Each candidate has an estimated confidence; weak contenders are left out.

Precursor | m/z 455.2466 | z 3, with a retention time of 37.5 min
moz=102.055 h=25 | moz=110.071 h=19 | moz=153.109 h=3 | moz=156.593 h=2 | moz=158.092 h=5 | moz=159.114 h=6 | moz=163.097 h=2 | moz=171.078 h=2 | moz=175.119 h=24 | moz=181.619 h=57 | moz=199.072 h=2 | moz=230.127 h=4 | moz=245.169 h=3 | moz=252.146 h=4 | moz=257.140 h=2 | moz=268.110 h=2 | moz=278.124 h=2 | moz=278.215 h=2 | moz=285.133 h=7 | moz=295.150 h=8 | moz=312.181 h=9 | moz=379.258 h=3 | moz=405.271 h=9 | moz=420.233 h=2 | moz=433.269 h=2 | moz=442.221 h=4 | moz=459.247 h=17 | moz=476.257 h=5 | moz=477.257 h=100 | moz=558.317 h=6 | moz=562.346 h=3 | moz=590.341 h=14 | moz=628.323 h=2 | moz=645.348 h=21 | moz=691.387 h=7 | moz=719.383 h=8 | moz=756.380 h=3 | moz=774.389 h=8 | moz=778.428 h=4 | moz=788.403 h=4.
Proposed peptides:
  [+304.2054]-D[+57.0215]LESVFHR (prob. 75%)
  other (prob. 25%)
Precursor neutral mass: 1362.718 Da
Fragment ions: 175.119: y1 | 312.181: y2 | 156.593: y2(2+) | 459.247: y3 | 230.127: y3(2+) | 558.317: y4 | 645.348: y5 | 774.389: y6 | 477.257: b1 | 590.341: b2 | 719.383: b3 | 158.092: y1-NH3 | 295.150: y2-NH3 | 442.221: y3-NH3 | 628.323: y5-NH3 | 756.380: y6-H2O | 788.403: b4-H2O | 562.346: a2 | 691.387: a3 | 257.140: internal FH-CO | 285.133: internal FH | 102.055: imm E | 110.071: imm H

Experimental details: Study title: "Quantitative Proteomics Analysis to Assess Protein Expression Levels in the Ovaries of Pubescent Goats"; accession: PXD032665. The sample comes from Capra hircus. Conditions of this sample: strain: Anhui white goat; material: ovary; itraq mix: prepubertal and pubertal ovaries. The peptides come from proteins digested with trypsin. The peptides were measured on Q Exactive HF.